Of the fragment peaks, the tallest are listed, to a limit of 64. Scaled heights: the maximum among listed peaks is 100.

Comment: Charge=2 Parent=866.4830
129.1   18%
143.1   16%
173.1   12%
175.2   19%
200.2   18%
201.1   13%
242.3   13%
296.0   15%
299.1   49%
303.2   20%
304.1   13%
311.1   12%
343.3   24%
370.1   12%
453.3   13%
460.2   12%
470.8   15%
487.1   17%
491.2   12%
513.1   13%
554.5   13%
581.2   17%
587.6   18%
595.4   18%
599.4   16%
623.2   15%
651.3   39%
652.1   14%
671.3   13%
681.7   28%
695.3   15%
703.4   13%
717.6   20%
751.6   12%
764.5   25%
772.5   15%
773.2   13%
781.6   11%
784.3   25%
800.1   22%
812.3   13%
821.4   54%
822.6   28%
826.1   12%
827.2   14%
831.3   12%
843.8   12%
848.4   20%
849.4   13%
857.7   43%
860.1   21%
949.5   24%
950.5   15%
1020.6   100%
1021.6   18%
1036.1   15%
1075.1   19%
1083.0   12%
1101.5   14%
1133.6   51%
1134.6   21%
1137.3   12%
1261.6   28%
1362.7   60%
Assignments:
y1+ +R 175.2
y3+ +GA 303.2
y6+ +GYK 651.3
y7+ +L 764.5
y8+ +G 821.4
y9+ +Q 949.5
y10+ +A 1020.6
y11+ +L 1133.6
y12+ +Q 1261.6
y13+ +T 1362.7
y14++ +A 717.6
y15++ +Q 781.6
b3+ +GLQ 299.1
b4+ +A 370.1
b6+ +TQ 599.4
b5-H2O+ 453.3
b6-H2O+ 581.2
b7-NH3+ 695.3
a2+ 143.1
p-H2O++ 857.7
y6+ isotope 652.1
y10+ isotope 1021.6
y11+ isotope 1134.6
ID: GLQATQLAQGLGYKGAR 99%
PTMs: none
Elemental formula: C75H126N24O23
Mass error: +5.0 ppm
Explained intensity: 52%
Bond coverage: 12 of 16
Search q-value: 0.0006
Residues whose order the peaks leave open: G1-L2, G12-K14, G15-A16

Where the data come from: The sample comes from Sus scrofa domesticus. The sample: strain: Duroc; material: seminal plasma extracellular vesicles; method: nano-LC C18, Orbitrap Fusion Lumos, positive mode, data-dependent acquisition. Proteolysis: trypsin. Fragmentation was done with HCD. Fragment tolerance: 0.5 m/z.